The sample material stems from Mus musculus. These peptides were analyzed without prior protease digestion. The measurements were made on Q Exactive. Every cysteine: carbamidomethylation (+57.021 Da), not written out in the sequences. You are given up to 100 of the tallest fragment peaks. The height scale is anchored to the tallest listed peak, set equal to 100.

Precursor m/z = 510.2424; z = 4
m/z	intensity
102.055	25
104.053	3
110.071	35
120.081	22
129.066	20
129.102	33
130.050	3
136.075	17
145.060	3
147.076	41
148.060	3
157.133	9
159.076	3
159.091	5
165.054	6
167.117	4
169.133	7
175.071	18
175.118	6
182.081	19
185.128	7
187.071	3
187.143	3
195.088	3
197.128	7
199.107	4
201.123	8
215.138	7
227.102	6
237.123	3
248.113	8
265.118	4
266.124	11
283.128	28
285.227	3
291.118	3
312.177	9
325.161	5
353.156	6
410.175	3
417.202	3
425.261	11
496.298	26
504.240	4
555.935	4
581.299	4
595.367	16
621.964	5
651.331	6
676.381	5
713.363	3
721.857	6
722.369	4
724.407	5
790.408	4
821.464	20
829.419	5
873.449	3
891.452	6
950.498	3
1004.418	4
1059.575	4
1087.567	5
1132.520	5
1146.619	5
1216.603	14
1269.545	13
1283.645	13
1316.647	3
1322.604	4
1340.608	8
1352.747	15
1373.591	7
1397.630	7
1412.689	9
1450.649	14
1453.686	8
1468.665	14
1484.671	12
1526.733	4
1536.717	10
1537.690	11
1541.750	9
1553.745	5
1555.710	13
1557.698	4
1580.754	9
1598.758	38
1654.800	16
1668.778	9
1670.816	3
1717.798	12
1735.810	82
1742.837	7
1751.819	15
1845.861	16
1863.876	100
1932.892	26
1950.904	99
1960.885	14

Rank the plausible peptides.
{"SSGAHGEEGSARMWKALTY": "high, 99%"}

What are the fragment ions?
m/z 102.055: imm(E)
m/z 104.053: imm(M)
m/z 110.071: imm(H)
m/z 129.066: internal GA
m/z 136.075: imm(Y)
m/z 145.060: internal SG
m/z 147.076: a2
m/z 157.133: internal AL-CO
m/z 159.076: internal SA
m/z 159.091: imm(W)
m/z 175.071: b2
m/z 182.081: y1
m/z 185.128: internal AL
m/z 187.071: internal GE
m/z 187.143: internal LT-CO
m/z 195.088: internal HG
m/z 197.128: internal LT-H2O
m/z 215.138: internal LT
m/z 265.118: y2-H2O
m/z 266.124: internal GAH
m/z 283.128: y2
m/z 353.156: internal SGAH
m/z 621.964: y17(3+)
m/z 1283.645: y11
m/z 1412.689: y12
m/z 1541.750: y13
m/z 1580.754: y14-H2O
m/z 1598.758: y14
m/z 1717.798: y15-H2O
m/z 1735.810: y15
m/z 1845.861: y17-H2O
m/z 1863.876: y17
m/z 1932.892: y18-H2O
m/z 1950.904: y18

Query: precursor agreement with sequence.
The theoretical m/z is 510.2416, which gives an error of +1.5 ppm.